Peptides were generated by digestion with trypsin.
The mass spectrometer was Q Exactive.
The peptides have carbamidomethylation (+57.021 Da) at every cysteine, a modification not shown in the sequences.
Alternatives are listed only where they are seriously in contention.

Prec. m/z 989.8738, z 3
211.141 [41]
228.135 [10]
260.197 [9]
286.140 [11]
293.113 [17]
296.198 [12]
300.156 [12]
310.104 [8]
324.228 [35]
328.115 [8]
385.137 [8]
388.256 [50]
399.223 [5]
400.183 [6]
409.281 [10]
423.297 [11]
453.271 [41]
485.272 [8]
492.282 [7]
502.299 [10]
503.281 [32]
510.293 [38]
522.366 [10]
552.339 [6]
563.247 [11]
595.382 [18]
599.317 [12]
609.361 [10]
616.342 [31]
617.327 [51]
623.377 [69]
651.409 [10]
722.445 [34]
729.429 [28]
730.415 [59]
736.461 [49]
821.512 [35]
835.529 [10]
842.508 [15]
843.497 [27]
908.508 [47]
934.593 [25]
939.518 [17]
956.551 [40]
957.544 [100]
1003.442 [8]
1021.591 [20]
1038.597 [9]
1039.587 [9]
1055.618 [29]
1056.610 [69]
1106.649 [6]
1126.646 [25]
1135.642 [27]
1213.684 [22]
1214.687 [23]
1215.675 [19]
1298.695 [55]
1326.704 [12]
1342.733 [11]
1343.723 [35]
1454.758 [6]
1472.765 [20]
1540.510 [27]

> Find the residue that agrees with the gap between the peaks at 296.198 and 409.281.
Observed 113.083, residue mass 113.084, matched to leucine or isoleucine (L/I).

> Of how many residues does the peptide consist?
It has 28 residues.

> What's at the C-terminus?
Lysine [K].

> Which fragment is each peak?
{"y2+": 260.197, "y4+": 388.256, "y5+": 502.299, "y6+": 616.342, "y7+": 729.429, "y8+": 842.508, "y9+": 956.551, "y10+": 1055.618, "y11+": 1126.646, "y12+": 1213.684, "y13+": 1342.733, "b3+": 296.198, "b4+": 409.281, "b5+": 522.366, "b6+": 651.409, "b8+": 821.512, "b9+": 934.593, "b11+": 1106.649, "y5-NH3+": 485.272, "y6-NH3+": 599.317, "y9-NH3+": 939.518, "y10-NH3+": 1038.597, "y14-NH3+": 1454.758, "int(IGD)": 286.140, "int(IEG)": 300.156, "int(PII)": 324.228, "int(IIGD)": 399.223, "int(GDLN)": 400.183, "int(VPII)": 423.297, "int(PIIE)": 453.271, "int(PIIEG)": 510.293, "int(PIIEGI)": 623.377, "y12+ iso1": 1214.687}

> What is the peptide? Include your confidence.
* VVPIIEGIIGDLNYEESAVNLLNNGAIK - 0.99

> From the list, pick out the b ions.
b3, b4, b5, b6, b8, b9 and b11.

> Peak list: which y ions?
y2, y4, y5, y6, y7, y8, y9, y10, y11, y12 and y13.

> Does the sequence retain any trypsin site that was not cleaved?
No.

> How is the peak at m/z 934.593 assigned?
Assignment for m/z 934.593: b9+, i.e. the first 9 residues (VVPIIEGII), charge 1+.